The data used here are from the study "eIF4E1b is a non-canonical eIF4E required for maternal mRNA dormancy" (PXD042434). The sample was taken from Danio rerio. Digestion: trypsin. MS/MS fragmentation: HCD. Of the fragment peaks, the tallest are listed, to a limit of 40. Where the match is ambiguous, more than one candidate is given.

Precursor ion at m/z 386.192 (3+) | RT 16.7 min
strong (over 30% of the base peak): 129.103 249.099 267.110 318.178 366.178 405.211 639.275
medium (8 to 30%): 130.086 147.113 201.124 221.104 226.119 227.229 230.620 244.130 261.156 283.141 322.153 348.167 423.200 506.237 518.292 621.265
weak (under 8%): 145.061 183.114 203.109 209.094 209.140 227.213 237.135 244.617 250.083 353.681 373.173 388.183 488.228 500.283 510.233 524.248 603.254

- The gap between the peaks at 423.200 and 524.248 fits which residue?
  The step is 101.048; threonine (T) has residue mass 101.048 and matches it.

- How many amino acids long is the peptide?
  11 amino acid residues.

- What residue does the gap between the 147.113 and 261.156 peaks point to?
  A gap of 114.043 fits asparagine (N), residue mass 114.043.

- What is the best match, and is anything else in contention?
  EHVGTDLSGNK
Confidence: 0.99
Alternative assignments: none

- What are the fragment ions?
  - y1 +K, 147.113
- y2 +N, 261.156
- y3 +G, 318.178
- y4 +S, 405.211
- y4++, 203.109
- y5 +L, 518.292
- b2 +EH, 267.110
- b3 +V, 366.178
- b4 +G, 423.200
- b5 +T, 524.248
- b6 +D, 639.275
- y1-H2O, 129.103
- y1-NH3, 130.086
- y2-NH3, 244.130
- y4-NH3, 388.183
- y5-H2O, 500.283
- b2-H2O, 249.099
- b3-H2O, 348.167
- b5-H2O, 506.237
- b6-H2O, 621.265
- internal-SG, 145.061
- internal-LS-H2O, 183.114
- internal-LS, 201.124
- internal-HV-CO, 209.140
- internal-HV, 237.135
- internal-VGTD, 373.173

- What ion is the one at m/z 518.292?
  The ion y5 gives the peak at m/z 518.292; it corresponds to the last 5 residues (LSGNK), charge 1+.

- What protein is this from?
  NADH dehydrogenase [ubiquinone] 1 alpha subcomplex assembly factor 2 (ndufaf2, A9C3R5), residues 17 to 27.

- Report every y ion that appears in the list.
  y1, y2, y3, y4 and y5.

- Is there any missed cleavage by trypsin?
  None.